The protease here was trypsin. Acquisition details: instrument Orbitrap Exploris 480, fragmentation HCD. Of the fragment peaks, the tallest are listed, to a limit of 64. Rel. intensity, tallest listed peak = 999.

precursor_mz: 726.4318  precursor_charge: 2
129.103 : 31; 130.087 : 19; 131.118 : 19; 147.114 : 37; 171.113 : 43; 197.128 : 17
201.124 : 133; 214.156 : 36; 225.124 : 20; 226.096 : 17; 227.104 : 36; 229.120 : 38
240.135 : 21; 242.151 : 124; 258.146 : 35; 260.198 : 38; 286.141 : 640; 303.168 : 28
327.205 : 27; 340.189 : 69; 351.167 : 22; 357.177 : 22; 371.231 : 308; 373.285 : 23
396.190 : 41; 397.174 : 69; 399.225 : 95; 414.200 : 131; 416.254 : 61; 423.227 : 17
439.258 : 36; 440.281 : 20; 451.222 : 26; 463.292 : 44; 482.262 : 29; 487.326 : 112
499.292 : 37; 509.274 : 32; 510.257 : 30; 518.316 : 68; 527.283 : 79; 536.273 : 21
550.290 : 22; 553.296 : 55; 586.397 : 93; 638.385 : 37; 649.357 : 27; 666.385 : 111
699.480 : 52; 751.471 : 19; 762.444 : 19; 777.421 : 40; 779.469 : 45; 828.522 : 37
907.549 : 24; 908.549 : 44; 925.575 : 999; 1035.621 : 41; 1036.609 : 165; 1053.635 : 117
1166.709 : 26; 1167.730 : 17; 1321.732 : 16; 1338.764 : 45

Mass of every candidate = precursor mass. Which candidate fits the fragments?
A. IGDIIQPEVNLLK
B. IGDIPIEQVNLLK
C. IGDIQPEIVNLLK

Answer: C

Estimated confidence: very high
Annotated peaks: 147.114 [y(1)] | 260.198 [y(2)] | 373.285 [y(3)] | 487.326 [y(4)] | 586.397 [y(5)] | 699.480 [y(6)] | 828.522 [y(7)] | 925.575 [y(8)] | 463.292 [y(8)^2+] | 1053.635 [y(9)] | 1166.709 [y(10)] | 1338.764 [y(12)] | 171.113 [b(2)] | 286.141 [b(3)] | 399.225 [b(4)] | 527.283 [b(5)] | 129.103 [y(1)-H2O] | 130.087 [y(1)-NH3] | 908.549 [y(8)-NH3] | 1035.621 [y(9)-H2O] | 1036.609 [y(9)-NH3] | 518.316 [y(9)-H2O^2+] | 1321.732 [y(12)-NH3] | 509.274 [b(5)-H2O] | 510.257 [b(5)-NH3] | 258.146 [a(3)] | 371.231 [a(4)] | 499.292 [a(5)] | 201.124 [int. DI-CO] | 214.156 [int. IQ-CO] | 227.104 [int. PE] | 229.120 [int. DI] | 242.151 [int. IQ] | 327.205 [int. IVN] | 340.189 [int. PEI] | 357.177 [int. DIQ] | 414.200 [int. GDIQ] | 439.258 [int. PEIV] | 666.385 [int. PEIVNL]